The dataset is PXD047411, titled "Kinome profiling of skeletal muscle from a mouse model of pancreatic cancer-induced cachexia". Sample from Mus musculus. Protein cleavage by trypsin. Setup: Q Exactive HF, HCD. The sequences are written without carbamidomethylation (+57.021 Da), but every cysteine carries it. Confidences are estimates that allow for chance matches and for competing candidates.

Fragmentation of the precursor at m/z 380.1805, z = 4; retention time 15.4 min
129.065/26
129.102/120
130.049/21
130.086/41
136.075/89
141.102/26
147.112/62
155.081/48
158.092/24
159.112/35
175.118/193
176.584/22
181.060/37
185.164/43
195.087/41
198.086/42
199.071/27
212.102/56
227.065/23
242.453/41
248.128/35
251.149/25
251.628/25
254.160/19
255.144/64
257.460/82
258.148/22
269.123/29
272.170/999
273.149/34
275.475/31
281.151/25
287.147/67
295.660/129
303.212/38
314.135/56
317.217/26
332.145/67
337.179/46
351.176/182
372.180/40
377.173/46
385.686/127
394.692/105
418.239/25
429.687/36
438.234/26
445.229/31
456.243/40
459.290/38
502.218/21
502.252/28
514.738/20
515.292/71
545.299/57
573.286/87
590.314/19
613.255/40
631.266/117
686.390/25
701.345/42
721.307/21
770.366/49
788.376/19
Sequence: GHHIGAQSVEDDPR
Probability: 99%
Precursor error: -5.9 ppm | Matched intensity: 59% | Protein's organism: Mus musculus | Residues whose order the peaks leave open: G1-H2, E10-D12
Annotated peaks:
129.065 int(GA)
158.092 y1-NH3
175.118 y1
195.087 b2
251.149 int(HI)
251.628 b5 2+
254.160 y2-H2O
255.144 y2-NH3
272.170 y2
287.147 b6 2+
314.135 b3-H2O
332.145 b3
351.176 b7 2+
385.686 b8-H2O 2+
394.692 b8 2+
445.229 b4
502.252 b5
573.286 b6
613.255 y5-H2O
631.266 y5
701.345 b7
770.366 b8-H2O
788.376 b8